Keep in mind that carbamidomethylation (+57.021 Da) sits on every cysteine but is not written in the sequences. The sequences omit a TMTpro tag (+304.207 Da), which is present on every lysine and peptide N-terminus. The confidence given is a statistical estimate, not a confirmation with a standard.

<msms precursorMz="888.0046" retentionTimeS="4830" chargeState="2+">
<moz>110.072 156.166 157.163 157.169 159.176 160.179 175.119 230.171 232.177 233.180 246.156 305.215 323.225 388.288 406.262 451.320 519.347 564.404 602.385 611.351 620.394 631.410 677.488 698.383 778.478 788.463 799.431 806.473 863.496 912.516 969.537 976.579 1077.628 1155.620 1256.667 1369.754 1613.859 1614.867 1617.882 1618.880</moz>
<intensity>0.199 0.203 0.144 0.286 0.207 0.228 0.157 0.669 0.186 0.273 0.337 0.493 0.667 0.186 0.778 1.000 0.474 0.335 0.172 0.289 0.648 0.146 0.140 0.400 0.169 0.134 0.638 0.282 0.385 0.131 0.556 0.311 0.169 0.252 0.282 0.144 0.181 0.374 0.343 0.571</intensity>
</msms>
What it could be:
1. TITWGITSCK (secure, 99%)
Molecular formula: C67[13C]14H133N15[15N]4O22S; Monoisotopic mass: 1773.9944 Da; Matched intensity: 57%; Backbone bonds with an ion: 9 of 9; Source protein: Transformation/transcription domain-associated protein (TRRAP, Q9Y4A5)
Fragment annotation: 451.320 is y1, 611.351 is y2, 698.383 is y3, 799.431 is y4, 912.516 is y5, 969.537 is y6, 1155.620 is y7, 1256.667 is y8, 1369.754 is y9, 406.262 is b1, 519.347 is b2, 620.394 is b3, 806.473 is b4, 863.496 is b5, 976.579 is b6, 1077.628 is b7, 602.385 is b3-H2O, 788.463 is b4-H2O, 778.478 is a4, 305.215 is cleaved tag

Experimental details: Sample conditions: organism: Homo sapiens; influenza A virus; strain: A549; material: cells; fraction: F14. Digestion of the proteins employed trypsin. The method of fragmentation was HCD.